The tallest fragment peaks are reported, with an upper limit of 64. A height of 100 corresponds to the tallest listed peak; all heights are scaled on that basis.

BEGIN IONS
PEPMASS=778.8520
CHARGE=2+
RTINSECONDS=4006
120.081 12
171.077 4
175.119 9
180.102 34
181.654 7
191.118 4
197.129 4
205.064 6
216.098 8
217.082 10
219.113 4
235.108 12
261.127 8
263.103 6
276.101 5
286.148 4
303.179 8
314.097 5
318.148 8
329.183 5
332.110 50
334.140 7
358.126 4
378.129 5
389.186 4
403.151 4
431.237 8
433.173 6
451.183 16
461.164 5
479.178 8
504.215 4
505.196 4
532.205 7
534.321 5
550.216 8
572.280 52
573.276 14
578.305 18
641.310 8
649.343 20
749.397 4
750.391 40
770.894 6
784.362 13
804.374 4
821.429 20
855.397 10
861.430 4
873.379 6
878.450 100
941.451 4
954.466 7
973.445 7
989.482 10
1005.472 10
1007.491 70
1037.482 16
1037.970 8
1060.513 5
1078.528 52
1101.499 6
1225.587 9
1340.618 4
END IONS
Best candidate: TDDFAEGATAFQQR (99%)
Mods: none; Theoretical neutral mass: 1555.6903 Da; Precursor mass error: -0.5 ppm; Matched intensity: 65%; Bonds covered: 12 of 13
Peaks accounted for: 120.081: Imm-F, 175.119: y1, 191.118: FA-CO internal, 217.082: b2, 219.113: FA internal, 235.108: DF-CO internal, 263.103: DF internal, 286.148: y2-NH3, 303.179: y2, 314.097: b3-H2O, 332.110: b3, 334.140: DFA internal, 378.129: DDF internal, 431.237: y3, 451.183: a4, 461.164: b4-H2O, 479.178: b4, 532.205: b5-H2O, 550.216: b5, 578.305: y4, 649.343: y5, 750.391: y6, 821.429: y7, 861.430: y8-NH3, 878.450: y8, 989.482: y9-H2O, 1007.491: y9, 1060.513: y10-H2O, 1078.528: y10, 1225.587: y11, 1340.618: y12
Probably mixed in: IM[Oxidation]GASITSDGFHM[Oxidation]VAPDPNGER [z=3] - 261.127: b2, 318.148: b3, 389.186: b4, 572.280: y5, 784.362: y7, 855.397: y8, 954.466: y9, 1101.499: y10

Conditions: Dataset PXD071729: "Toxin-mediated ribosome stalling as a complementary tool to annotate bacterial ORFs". Species of origin: Mycobacterium tuberculosis H37Rv. Digestion of the proteins employed trypsin. The measurements were made on Orbitrap Eclipse.